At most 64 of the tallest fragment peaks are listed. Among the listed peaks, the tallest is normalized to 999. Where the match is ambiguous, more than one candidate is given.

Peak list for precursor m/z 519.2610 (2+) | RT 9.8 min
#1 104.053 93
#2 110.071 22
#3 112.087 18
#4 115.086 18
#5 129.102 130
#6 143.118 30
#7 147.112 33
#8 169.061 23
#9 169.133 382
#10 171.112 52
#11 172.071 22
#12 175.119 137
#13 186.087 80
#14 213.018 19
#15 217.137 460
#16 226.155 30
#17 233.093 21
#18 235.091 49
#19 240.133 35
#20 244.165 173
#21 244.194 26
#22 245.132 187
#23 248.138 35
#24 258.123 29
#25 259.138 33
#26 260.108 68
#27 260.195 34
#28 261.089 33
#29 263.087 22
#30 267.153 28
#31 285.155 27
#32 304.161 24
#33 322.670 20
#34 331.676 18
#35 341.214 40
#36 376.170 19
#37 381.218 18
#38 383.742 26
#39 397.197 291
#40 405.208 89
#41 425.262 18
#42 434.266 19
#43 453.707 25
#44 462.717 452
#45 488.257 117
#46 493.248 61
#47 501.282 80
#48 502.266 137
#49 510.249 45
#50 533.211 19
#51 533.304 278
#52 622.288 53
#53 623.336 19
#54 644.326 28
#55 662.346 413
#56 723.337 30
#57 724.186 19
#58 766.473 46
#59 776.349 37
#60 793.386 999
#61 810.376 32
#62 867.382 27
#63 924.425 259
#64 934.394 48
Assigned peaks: 793.386 [y6]; 217.137 [a2]; 462.717 [y7++]; 662.346 [y5]; 397.197 [y6++]; 533.304 [y4]; 924.425 [y7]; 245.132 [b2]; 175.119 [y1]; 104.053 [imm M]; 405.208 [y3]; 235.091 [int(MM-CO)]; 510.249 [p-H2O++]; 261.089 [int(ME)]; 267.153 [y4++]; 453.707 [y7-H2O++]; 304.161 [y2]; 263.087 [int(MM)]; 233.093 [int(ME-CO)]; 322.670 [y5-H2O++]; 376.170 [b3]; 331.676 [y5++]; 112.087 [imm R-NH3]
Interpretation: LMMEKTER [99%]
PTMs: none
Mass error: +2.8 ppm
Explained intensity: 65%
Cleavages seen: 7 of 7
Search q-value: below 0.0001
Taxon: Akkermansia muciniphila
Neutral mass: 1036.507 Da
Order not shown by the fragments: none

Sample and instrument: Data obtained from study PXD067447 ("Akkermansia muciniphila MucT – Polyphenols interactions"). The origin of the sample is Akkermansia muciniphila ATCC BAA-835. Experimental condition: strain: MucT (ATCC BAA-835); material: cells; medium: basal medium; treatment: vehicle control; time: 21 h. enzyme=trypsin. Fragmentation: HCD; instrument: Orbitrap Exploris 480.